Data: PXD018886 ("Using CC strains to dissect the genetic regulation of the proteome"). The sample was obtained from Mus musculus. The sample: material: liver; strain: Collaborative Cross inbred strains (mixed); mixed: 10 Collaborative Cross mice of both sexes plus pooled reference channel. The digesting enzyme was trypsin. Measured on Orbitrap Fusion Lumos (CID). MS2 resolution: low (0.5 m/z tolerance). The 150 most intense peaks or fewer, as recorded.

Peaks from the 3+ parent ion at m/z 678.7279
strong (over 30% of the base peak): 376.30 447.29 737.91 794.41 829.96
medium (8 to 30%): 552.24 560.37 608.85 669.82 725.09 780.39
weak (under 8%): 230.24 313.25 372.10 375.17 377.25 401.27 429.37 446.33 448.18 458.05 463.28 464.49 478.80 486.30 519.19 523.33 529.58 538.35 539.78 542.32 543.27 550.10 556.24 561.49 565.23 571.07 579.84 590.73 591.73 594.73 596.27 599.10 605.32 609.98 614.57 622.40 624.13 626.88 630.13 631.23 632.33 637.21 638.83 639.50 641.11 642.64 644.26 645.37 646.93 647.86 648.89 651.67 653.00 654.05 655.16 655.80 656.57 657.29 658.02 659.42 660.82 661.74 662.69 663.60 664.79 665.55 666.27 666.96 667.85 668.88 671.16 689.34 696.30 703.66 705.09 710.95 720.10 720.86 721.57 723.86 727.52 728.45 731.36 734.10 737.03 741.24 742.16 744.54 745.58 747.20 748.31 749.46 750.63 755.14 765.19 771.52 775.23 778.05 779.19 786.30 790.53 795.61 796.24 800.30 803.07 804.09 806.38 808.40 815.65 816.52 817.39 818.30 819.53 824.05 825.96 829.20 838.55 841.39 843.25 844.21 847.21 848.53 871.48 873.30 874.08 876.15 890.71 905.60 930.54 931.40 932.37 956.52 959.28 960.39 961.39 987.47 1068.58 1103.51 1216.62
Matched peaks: 376.30 y1 +K(tmt), 447.29 y2 +A, 560.37 y3 +L, 689.34 y4 +E, 660.82 y9++, 956.52 b6, 478.80 b6++, 552.24 b7++ +F, 608.85 b8++ +L, 737.91 b10++ +EE, 794.41 b11++ +L, 829.96 b12++ +A, 377.25 y1 isotope, 448.18 y2 isotope, 561.49 y3 isotope
Sequence: (tmt)-SHFLEIFLEELAK(tmt) [very high]
Elemental formula: C91[13C]8H154N18[15N]2O25
Monoisotopic mass: 2033.1603 Da
Mass error: +0.8 ppm
Protein match: Ribosomal RNA processing protein 1 homolog A (Rrp1, P56183)
Position in protein: 167-179
Taxon: Mus musculus
Precursor neutral mass: 2033.162 Da
Residues whose order the peaks leave open: S1-L4, E5-I6